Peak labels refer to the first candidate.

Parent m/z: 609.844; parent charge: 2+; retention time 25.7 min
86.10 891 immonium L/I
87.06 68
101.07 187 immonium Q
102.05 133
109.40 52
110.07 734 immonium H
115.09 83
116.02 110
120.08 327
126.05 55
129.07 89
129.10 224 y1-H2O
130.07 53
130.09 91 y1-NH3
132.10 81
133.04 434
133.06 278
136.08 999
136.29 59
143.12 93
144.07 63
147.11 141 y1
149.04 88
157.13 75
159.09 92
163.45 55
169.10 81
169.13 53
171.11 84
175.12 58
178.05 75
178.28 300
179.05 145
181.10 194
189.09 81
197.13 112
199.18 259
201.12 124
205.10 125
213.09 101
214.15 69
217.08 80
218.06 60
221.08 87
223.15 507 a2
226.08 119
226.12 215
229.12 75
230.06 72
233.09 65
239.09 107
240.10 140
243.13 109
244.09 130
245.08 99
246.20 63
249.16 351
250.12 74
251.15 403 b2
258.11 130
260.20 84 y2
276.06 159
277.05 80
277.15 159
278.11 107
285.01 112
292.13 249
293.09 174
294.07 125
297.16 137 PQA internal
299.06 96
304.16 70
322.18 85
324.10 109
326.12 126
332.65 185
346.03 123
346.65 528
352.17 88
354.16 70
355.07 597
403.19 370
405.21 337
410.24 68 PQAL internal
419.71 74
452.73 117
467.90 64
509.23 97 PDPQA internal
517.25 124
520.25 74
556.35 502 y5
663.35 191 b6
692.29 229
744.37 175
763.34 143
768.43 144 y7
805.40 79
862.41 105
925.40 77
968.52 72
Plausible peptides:
  HLSLPDPQALK (0.45)
Observed mass: 1217.673 Da

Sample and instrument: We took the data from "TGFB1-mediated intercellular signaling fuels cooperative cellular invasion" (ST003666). The sample originates from Homo sapiens. Conditioned media from leader and follower cultures; label-free LC-MS/MS proteomics on Orbitrap Fusion Lumos, searched against human UniProtKB/Swiss-Prot. Conditions of this sample: material: conditioned medium; strain: leader subpopulation. Digest: trypsin. Fragmentation was carried out by HCD, with Thermo Orbitrap Fusion Lumos Tribrid as the instrument.